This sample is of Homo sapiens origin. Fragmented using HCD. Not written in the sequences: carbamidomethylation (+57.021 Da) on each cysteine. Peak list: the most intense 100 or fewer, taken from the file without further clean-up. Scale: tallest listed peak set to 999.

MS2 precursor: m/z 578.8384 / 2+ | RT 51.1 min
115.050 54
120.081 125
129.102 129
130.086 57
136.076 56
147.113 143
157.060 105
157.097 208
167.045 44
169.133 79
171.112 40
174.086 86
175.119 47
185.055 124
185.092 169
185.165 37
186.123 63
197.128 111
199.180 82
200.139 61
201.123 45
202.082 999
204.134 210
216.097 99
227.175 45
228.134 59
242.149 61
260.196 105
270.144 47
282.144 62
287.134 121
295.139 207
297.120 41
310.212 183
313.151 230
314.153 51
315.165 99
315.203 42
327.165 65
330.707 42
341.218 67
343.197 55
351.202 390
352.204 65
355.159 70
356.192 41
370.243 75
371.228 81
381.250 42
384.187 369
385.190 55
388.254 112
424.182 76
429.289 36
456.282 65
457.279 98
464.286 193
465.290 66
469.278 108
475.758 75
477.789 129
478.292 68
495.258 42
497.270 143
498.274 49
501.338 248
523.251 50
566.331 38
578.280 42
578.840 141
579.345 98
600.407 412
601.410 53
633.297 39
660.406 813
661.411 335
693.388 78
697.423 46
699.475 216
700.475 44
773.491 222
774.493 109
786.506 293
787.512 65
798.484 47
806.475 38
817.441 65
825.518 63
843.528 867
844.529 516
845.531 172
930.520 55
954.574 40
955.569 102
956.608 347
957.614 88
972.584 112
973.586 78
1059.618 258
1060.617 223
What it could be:
1) PSQALPVIFGK (99%)
PTMs: none | Monoisotopic mass: 1155.6652 Da | Precursor error: -2.5 ppm | Backbone bonds with an ion: 9 of 10 | Protein's organism: Homo sapiens | Residues whose order the peaks leave open: P6-V7
Fragment ions: [(147.113, "y1"), (204.134, "y2"), (351.202, "y3"), (464.286, "y4"), (660.406, "y6"), (330.707, "y6^2"), (773.491, "y7"), (972.584, "y9"), (1059.618, "y10"), (185.092, "b2"), (313.151, "b3"), (384.187, "b4"), (497.270, "b5"), (693.388, "b7"), (806.475, "b8"), (129.102, "y1-H2O"), (130.086, "y1-NH3"), (186.123, "y2-H2O"), (295.139, "b3-H2O"), (157.097, "a2"), (356.192, "a4"), (469.278, "a5"), (578.840, "parent^2"), (287.134, "SQA internal"), (310.212, "LPV internal"), (381.250, "ALPV internal"), (457.279, "PVIF internal"), (120.081, "F immonium"), (314.153, "b3 M+1"), (352.204, "y3 M+1"), (385.190, "b4 M+1"), (465.290, "y4 M+1"), (498.274, "b5 M+1"), (579.345, "parent^2 M+1"), (661.411, "y6 M+1"), (774.493, "y7 M+1"), (973.586, "y9 M+1"), (1060.617, "y10 M+1")]